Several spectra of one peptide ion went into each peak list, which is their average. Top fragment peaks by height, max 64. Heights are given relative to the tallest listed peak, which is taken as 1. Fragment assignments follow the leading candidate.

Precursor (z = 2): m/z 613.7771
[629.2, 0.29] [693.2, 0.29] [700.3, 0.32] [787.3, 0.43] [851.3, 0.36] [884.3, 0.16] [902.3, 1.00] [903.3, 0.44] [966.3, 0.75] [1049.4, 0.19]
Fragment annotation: [(693.2, "y5"), (851.3, "y7"), (966.3, "y8")]
Candidate: LFDSAEQNM[+15.9949]R
ID confidence: 90%
Mods: oxidation on M9 | Theoretical neutral mass: 1225.5397 Da | Intensity explained: 33% | Bond coverage: 3 of 9 | Residues the ladder does not order: L1-F2, S4-A5, E6-R10

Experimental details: The specimen is from Zea mays. Frag. method: HCD. The fragment scans are low resolution (about ±0.5 m/z).